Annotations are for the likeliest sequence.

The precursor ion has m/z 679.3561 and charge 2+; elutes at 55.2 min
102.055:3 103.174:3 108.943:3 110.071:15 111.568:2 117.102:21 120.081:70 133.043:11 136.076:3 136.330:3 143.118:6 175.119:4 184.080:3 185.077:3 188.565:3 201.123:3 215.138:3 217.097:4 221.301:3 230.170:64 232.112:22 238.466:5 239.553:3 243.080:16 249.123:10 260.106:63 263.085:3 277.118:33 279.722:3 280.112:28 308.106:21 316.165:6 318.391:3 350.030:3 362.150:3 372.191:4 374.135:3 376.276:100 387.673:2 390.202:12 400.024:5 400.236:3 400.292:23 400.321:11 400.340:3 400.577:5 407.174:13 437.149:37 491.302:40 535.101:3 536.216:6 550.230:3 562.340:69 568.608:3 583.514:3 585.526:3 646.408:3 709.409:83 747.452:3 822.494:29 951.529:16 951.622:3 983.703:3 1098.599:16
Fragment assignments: 376.276 y1, 491.302 y2, 562.340 y3, 709.409 y4, 822.494 y5, 951.529 y6, 1098.599 y7, 260.106 b2, 407.174 b3, 536.216 b4, 232.112 a2, 249.123 internal-FE-CO, 277.118 internal-FE, 280.112 internal-C[+57.0215]F-CO, 308.106 internal-C[+57.0215]F, 372.191 internal-FEL-H2O, 390.202 internal-FEL, 437.149 internal-C[+57.0215]FE, 550.230 internal-C[+57.0215]FEL, 102.055 imm E, 120.081 imm F, 133.043 imm C(cam), 230.170 tag ion
Call: VC[+57.0215]FELFADK[+229.1629]
Estimated confidence: 0.99
Chemical formula: C60[13C]4H97N12[15N]O17S | Mass error: +1.9 ppm | Cleavages seen: 7 of 8

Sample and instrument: This sample is of Rattus norvegicus origin. Enzyme used for proteolysis: trypsin. Mass spectrometer: Q Exactive. Fragmentation method: HCD.